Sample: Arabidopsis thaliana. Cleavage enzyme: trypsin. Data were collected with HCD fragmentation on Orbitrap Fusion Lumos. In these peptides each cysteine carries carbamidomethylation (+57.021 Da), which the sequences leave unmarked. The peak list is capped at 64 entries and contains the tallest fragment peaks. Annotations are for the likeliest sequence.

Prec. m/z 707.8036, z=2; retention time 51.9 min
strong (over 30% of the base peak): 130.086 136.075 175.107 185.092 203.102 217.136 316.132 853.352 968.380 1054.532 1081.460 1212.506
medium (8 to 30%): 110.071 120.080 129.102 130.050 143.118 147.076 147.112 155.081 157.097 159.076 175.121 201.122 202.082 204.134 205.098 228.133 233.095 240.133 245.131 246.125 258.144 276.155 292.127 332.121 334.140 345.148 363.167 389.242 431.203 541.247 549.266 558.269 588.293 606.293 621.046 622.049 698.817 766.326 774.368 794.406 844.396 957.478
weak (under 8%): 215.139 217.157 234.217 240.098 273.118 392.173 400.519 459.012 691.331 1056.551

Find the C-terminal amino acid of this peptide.
K (lysine).

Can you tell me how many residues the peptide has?
12 residues long.

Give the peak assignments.
y1-H2O at 129.102, y1-NH3 at 130.086, y1 at 147.112, a2 at 175.107, b2-H2O at 185.092, b2 at 203.102, TM-CO internal at 205.098, ML-CO internal at 217.136, TM internal at 233.095, ML internal at 245.131, y2-H2O at 258.144, y2 at 276.155, b3-H2O at 316.132, b3 at 334.140, y3 at 389.242, y9(2+) at 541.247, y4 at 549.266, y5-H2O at 588.293, y5 at 606.293, y6 at 766.326, y7 at 853.352, y8 at 968.380, y9 at 1081.460, y10 at 1212.506

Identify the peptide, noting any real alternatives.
{"TTMLDSCGCLEK": "almost certain"}
Probable second peptide in the scan: SGGASPYTYQNLR [z=2] - y1 at 175.121, b3 at 202.082, b4 at 273.118, y7 at 957.478, y8 at 1054.532